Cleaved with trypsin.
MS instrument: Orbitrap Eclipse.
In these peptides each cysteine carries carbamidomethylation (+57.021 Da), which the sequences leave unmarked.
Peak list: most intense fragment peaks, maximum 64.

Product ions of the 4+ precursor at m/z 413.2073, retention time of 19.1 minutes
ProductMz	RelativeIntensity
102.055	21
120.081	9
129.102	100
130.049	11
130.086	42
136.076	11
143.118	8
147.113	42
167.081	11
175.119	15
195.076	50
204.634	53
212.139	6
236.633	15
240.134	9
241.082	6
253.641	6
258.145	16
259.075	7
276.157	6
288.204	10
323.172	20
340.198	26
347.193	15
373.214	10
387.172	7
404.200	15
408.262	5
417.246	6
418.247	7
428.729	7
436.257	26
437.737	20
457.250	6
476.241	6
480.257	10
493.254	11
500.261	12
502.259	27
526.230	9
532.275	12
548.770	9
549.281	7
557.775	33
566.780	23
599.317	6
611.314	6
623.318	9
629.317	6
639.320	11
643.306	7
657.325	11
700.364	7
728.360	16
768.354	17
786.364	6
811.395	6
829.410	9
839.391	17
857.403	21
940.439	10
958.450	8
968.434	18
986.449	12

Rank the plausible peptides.
- EM(ox)KIEEERIEAEK (near certain, 99%)

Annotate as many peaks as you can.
{"147.113": "y1 +K", "276.157": "y2 +E", "347.193": "y3 +A", "476.241": "y4 +E", "373.214": "y6²⁺ +RI", "437.737": "y7²⁺ +E", "502.259": "y8²⁺ +E", "566.780": "y9²⁺ +E", "623.318": "y10²⁺ +I", "129.102": "y1-H2O", "130.086": "y1-NH3", "258.145": "y2-H2O", "428.729": "y7-H2O²⁺", "493.254": "y8-H2O²⁺", "557.775": "y9-H2O²⁺", "259.075": "b2-H2O", "387.172": "b3-H2O", "500.261": "b4-H2O", "643.306": "b10-H2O²⁺", "102.055": "a1"}
Further peaks fit a co-eluting peptide: LTHGAPEDEIR, 3+, precursor 413.21. Ions: y1 175.119, y2 288.204, y3 417.246, b5 480.257, y4 532.275, y7 829.410